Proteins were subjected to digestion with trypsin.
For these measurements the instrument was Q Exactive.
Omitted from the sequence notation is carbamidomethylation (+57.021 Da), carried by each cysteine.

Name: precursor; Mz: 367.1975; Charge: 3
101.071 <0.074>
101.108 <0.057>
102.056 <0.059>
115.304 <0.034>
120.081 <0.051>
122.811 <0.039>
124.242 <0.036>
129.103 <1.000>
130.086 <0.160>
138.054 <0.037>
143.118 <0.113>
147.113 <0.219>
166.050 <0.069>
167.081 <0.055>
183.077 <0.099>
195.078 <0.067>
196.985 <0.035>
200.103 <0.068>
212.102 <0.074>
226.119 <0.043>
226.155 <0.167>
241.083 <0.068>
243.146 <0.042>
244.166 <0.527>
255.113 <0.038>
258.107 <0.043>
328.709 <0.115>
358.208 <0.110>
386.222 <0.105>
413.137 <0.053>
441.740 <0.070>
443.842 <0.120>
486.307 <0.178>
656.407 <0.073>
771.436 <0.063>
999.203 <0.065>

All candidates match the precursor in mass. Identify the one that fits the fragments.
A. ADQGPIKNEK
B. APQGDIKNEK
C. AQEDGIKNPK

Option C, AQEDGIKNPK.

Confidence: firm
Ions assigned: 129.103 -> y1-H2O+, 244.166 -> y2+, 147.113 -> y1+, 486.307 -> y4+, 226.155 -> y2-H2O+, 130.086 -> y1-NH3+, 328.709 -> y6++, 358.208 -> y3+, 386.222 -> y7++, 183.077 -> b2-NH3+, 212.102 -> int. NP, 101.071 -> immonium Q, 656.407 -> y6+, 441.740 -> y8-H2O++, 200.103 -> b2+, 771.436 -> y7+, 102.056 -> immonium E, 101.108 -> immonium K, 258.107 -> int. QE, 243.146 -> int. KN